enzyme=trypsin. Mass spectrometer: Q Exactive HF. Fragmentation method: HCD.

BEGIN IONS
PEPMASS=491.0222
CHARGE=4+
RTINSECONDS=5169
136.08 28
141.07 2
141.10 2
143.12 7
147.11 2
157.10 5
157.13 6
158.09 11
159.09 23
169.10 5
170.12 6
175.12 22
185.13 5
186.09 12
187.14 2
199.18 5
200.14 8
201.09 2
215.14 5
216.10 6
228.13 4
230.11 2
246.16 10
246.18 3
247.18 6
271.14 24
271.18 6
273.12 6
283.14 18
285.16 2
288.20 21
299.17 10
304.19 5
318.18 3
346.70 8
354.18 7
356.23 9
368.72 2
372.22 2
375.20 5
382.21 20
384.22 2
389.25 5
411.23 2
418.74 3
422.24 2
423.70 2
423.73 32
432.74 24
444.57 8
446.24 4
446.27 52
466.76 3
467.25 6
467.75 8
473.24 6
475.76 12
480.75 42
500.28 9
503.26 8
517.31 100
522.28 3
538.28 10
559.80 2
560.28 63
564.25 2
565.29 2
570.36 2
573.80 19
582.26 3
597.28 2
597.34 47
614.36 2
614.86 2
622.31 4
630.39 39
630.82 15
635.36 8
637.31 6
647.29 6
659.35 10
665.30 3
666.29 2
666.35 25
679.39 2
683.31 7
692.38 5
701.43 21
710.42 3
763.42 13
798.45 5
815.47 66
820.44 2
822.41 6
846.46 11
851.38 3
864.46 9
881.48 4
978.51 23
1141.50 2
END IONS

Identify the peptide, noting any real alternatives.
HRDLLGATNPANALAGTLR, 0.99

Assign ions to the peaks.
141.10 [int PA-CO], 157.13 [int AL-CO], 158.09 [y1-NH3], 169.10 [int PA], 175.12 [y1], 185.13 [int AL], 187.14 [int TL-CO], 215.14 [int TL], 216.10 [int TN], 230.11 [int GAT], 271.18 [y2-NH3], 283.14 [int NPA], 288.20 [y2], 299.17 [int NAL], 318.18 [b5^2], 346.70 [b6^2], 354.18 [int PANA], 372.22 [y3-NH3], 382.21 [b7^2], 389.25 [y3], 423.73 [b8-H2O^2], 432.74 [b8^2], 444.57 [b13^3], 446.27 [y4], 480.75 [b9-H2O^2], 500.28 [y5-NH3], 517.31 [y5], 522.28 [b4], 538.28 [b10^2], 565.29 [b11-NH3^2], 573.80 [b11^2], 622.31 [b12-NH3^2], 630.39 [y6], 630.82 [b12^2], 635.36 [b5], 666.35 [b13^2], 692.38 [b6], 701.43 [y7], 763.42 [b7], 798.45 [y8-NH3], 815.47 [y8], 846.46 [b8-H2O], 864.46 [b8], 978.51 [b9]
Further peaks fit a co-eluting peptide: NAHSATTWSGQYVGGAEAR/4 at m/z 491.48, with 186.09 [b2], 246.16 [y2], 375.20 [y3], 446.24 [y4], 503.26 [y5], 560.28 [y6], 582.26 [b6], 659.35 [y7], 683.31 [b7], 822.41 [y8], 1141.50 [b11]